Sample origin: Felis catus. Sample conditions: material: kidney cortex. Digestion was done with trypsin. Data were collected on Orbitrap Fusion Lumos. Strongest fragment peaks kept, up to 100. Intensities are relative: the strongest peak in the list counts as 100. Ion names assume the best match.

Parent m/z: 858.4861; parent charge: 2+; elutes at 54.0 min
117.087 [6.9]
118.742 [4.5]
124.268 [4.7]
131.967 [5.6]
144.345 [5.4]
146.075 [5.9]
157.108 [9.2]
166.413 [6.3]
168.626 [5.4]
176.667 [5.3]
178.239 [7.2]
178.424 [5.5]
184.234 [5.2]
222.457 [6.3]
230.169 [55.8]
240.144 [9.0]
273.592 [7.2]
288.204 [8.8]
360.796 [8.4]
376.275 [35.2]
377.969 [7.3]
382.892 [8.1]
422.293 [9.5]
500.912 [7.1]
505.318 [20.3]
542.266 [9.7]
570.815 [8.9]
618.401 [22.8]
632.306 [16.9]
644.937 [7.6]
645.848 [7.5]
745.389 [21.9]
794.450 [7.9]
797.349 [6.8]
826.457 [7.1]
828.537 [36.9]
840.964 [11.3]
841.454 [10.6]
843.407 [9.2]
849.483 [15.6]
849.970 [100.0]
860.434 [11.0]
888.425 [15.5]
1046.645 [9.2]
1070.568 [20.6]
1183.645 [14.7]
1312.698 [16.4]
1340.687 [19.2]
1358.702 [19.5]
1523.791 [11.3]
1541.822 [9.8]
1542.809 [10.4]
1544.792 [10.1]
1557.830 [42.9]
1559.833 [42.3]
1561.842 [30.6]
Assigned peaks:
m/z 230.17: cleaved tag
m/z 376.28: y(1)
m/z 505.32: y(2)
m/z 542.27: b(4)
m/z 618.40: y(3)
m/z 828.54: y(5)
m/z 849.48: precursor-H2O++
m/z 849.97: precursor-NH3++
m/z 860.43: a(7)
m/z 888.43: b(7)
m/z 1046.65: y(7)
m/z 1312.70: a(11)
m/z 1340.69: b(11)
ID: RQQEQFAPILEK(tmt) (99%)
Modifications: a TMT 6/10/11-plex tag on K12 | Elemental formula: C74[13C]4H127N20[15N]O22 | Calculated mass: 1714.9569 Da | Intensity explained: 44% | Neutral mass: 1714.958 Da | Residues the ladder does not order: R1-E4, F6-A7, P8-I9